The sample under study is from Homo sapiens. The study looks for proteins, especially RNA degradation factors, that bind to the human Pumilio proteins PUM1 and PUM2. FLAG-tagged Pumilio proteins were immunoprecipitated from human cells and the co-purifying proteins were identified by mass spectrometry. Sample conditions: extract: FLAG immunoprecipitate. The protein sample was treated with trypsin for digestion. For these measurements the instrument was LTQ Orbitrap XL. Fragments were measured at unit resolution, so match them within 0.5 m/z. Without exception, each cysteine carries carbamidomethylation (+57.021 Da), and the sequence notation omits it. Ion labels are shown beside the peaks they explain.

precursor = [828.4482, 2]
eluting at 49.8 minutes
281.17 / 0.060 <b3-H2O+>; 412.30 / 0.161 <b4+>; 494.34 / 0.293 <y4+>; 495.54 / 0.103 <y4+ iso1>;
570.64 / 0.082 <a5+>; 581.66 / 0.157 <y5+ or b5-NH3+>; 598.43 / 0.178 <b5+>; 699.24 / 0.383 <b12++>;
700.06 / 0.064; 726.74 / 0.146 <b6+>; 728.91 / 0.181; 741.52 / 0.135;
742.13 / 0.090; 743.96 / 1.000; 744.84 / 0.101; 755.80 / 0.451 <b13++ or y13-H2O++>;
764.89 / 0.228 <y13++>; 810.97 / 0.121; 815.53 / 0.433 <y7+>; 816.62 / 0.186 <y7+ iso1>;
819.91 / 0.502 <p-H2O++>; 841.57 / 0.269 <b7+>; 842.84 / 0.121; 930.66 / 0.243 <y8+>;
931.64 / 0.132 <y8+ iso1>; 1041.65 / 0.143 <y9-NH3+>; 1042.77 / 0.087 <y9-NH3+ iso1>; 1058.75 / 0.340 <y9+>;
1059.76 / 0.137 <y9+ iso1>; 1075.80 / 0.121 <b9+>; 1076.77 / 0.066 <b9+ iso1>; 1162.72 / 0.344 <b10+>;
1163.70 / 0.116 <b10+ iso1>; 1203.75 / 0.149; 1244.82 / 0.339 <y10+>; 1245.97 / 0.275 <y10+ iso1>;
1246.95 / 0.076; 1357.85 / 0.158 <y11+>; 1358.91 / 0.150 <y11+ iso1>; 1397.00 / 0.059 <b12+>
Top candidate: KAVLWQDSFSPHLK
Probability: 99%
Error: -0.8 ppm; Bonds covered: 9 of 13; Species: Homo sapiens; Residues the ladder does not order: A2-V3, S8-F9, P11-H12, L13-K14